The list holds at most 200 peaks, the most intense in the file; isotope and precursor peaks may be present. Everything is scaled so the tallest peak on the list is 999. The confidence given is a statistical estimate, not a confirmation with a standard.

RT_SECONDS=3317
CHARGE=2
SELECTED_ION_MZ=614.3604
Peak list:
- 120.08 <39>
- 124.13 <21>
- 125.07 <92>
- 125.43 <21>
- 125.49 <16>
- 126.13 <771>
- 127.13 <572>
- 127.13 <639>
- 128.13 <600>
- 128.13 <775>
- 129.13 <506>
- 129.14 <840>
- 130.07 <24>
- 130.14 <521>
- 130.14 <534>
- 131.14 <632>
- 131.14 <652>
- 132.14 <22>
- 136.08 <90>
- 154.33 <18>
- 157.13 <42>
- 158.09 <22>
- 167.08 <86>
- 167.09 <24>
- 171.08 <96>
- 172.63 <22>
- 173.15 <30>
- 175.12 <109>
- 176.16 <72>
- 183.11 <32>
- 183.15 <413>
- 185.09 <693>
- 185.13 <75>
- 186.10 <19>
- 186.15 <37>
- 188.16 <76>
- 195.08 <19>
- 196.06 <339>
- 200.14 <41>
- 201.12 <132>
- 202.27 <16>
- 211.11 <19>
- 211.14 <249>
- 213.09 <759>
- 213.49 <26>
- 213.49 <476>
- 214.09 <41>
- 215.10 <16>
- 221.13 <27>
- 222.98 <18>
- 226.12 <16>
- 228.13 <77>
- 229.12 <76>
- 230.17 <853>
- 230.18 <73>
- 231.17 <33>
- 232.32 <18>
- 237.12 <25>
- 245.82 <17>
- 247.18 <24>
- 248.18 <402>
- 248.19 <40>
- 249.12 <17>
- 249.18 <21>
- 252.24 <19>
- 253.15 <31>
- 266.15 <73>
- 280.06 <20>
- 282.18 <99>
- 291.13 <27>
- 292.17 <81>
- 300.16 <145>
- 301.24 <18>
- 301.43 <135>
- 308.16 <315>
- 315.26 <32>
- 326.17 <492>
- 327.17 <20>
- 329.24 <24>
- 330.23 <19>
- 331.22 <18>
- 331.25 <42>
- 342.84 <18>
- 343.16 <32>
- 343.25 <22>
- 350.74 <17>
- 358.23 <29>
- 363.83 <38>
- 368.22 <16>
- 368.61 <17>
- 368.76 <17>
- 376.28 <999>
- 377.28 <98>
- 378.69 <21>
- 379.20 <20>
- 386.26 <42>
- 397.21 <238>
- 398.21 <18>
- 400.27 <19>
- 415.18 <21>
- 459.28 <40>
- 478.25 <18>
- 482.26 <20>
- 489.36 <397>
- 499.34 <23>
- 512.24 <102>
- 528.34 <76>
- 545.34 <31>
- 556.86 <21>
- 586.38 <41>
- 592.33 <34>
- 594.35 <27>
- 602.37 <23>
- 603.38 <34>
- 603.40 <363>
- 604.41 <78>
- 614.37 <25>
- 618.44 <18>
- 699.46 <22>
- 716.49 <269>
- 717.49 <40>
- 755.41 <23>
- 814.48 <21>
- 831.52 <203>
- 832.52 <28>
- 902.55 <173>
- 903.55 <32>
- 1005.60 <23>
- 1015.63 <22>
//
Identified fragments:
mz,ion
376.28,y1 +K(tmt)
489.36,y2 +I
603.40,y3 +N
716.49,y4 +L
831.52,y5 +D
902.55,y6 +A
1015.63,y7 +L
213.09,b2 +DP
326.17,b3 +L
397.21,b4 +A
512.24,b5 +D
586.38,y3-17
699.46,y4-17
814.48,y5-17
195.08,b2-18
308.16,b3-18
185.09,a2
157.13,int(LA-28)
183.15,int(PL-28)
185.13,int(LA)
200.14,int(LN-28)
201.12,int(DL-28)
211.14,int(PL)
228.13,int(LN)
229.12,int(DL)
282.18,int(PLA)
300.16,int(LAD)
343.16,int(DLN)
230.17,whole tag
126.13,reporter ion
127.13,reporter ion
127.13,reporter ion
128.13,reporter ion
128.13,reporter ion
129.13,reporter ion
129.14,reporter ion
130.14,reporter ion
130.14,reporter ion
131.14,reporter ion
131.14,reporter ion
132.14,reporter ion 13C
186.10,a2 13C
214.09,b2 13C
231.17,whole tag 13C
327.17,b3 13C
377.28,y1 13C
398.21,b4 13C
604.41,y3 13C
717.49,y4 13C
832.52,y5 13C
903.55,y6 13C
Call: DPLADLNIK(tmt) - very high
Mods: a TMT 6/10/11-plex tag on K9; Formula: C52[13C]4H95N12[15N]O17; Taxon: Mus musculus; Neutral mass: 1226.706 Da; Residues the ladder does not order: D1-P2

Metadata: Origin (species): Mus musculus. Sample details: run type: fraction series; material: hippocampus; time: 12 months of age; extract: RIPA-insoluble fraction (8 M urea, 2% SDS); tmt mix: wild type and N40K transgenic; fraction: 36. Digestion was done with trypsin. Spectra were recorded on Q Exactive HF using HCD fragmentation.